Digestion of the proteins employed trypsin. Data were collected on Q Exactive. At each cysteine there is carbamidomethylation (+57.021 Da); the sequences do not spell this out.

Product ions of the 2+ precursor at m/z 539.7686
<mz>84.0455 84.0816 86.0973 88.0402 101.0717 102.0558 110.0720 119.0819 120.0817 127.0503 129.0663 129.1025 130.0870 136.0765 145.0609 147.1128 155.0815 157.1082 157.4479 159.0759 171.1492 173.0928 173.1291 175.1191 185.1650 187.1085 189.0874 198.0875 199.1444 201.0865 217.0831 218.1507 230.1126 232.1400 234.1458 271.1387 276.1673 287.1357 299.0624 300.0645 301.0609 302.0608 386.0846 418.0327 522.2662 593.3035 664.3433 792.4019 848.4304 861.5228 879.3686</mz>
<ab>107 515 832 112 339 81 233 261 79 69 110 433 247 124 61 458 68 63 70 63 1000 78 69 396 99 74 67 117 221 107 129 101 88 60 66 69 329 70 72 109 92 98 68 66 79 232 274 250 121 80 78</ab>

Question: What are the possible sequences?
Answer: ASGAQAAFAER (prob. 0.99)

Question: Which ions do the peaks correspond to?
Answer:
175.1191	y1+
101.0717	imm. Q
664.3433	y6+
792.4019	y7+
593.3035	y5+
198.0875	b3-H2O+
84.0455	imm. E-H2O
102.0558	imm. E
120.0817	imm. F
522.2662	y4+
287.1357	b4+
159.0759	b2+
157.1082	y1-H2O+

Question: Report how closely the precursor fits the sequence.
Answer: Using the theoretical m/z of 539.7674, one obtains an error of +2.2 ppm.